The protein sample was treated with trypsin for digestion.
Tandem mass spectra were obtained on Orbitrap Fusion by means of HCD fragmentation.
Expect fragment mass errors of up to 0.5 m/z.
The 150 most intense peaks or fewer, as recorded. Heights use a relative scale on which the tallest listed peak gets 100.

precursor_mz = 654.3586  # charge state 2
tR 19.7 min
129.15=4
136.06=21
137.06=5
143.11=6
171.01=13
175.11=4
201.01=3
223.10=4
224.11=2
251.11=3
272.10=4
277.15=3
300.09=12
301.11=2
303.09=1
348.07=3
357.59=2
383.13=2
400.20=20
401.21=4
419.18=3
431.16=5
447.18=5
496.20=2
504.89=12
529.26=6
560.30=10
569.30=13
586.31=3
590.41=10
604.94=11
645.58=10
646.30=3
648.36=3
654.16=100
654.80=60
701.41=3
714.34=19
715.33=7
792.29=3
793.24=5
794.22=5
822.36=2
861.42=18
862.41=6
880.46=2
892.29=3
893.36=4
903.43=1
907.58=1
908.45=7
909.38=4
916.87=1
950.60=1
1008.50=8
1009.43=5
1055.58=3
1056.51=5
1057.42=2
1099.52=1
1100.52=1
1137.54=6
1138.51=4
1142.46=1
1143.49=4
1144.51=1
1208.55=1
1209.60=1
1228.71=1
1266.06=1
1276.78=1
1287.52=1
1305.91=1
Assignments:
400.20	y3
714.34	y6
861.42	y7
171.01	b2
569.30	y9^2+
504.89	y8^2+
300.09	b3
604.94	y10^2+
645.58	p-18^2+
1008.50	y8
908.45	b8
715.33	y6 13C
143.11	a2
529.26	y4
862.41	y7 13C
1137.54	y9
1009.43	y8 13C
431.16	y7^2+
447.18	b4
909.38	b8 13C
272.10	a3
1138.51	y9 13C
1143.49	b10-18
401.21	y3 13C
419.18	a4
357.59	y6^2+
383.13	y3-17
303.09	y2
1208.55	y10
1209.60	y10 13C
Rank 1: VAEFFGKEPRK
Estimated probability: 99%
PTMs: none | Error: -0.6 ppm | Measured neutral mass: 1306.703 Da